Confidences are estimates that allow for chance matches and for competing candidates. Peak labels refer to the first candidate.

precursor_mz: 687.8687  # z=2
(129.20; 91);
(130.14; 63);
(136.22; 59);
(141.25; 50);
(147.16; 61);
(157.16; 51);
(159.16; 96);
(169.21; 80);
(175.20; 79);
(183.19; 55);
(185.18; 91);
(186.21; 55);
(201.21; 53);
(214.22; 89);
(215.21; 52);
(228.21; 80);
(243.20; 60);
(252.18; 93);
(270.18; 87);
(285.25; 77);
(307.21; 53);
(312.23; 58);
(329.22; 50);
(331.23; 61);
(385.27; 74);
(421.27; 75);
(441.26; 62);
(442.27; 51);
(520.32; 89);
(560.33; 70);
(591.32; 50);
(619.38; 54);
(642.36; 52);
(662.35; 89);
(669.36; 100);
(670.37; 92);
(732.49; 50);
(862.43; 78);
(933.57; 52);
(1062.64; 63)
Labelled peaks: 147.16 y1 +K | 307.21 y2 +C(cam) | 421.27 y3 +N | 520.32 y4 +V | 619.38 y5 +V | 732.49 y6 +L | 1062.64 y9 +GC(cam)L | 157.16 b2 +VG | 214.22 b3 +G | 129.20 a2
Peptide matches: {"VGGVGC(cam)LLVVNC(cam)K": "firm, 99%"}
Chemical formula: C58H103N17O17S2; Theoretical neutral mass: 1373.7159 Da; Precursor error: +5.0 ppm; Bond coverage: 9 of 12; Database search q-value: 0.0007; Protein match: Inosine-5'-monophosphate dehydrogenase (Tb05.1P6.110, Q57ZS7); Location: 124-136; Precursor neutral mass: 1373.723 Da; Stretches of unproven order: V1-G2, G5-L7

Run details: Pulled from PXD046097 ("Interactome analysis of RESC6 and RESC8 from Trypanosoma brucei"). This sample is of Trypanosoma brucei origin. Protein digestion was performed with trypsin. The measurements used Orbitrap Fusion Lumos as the mass spectrometer and HCD for fragmentation. The fragment scans are low resolution (about ±0.5 m/z).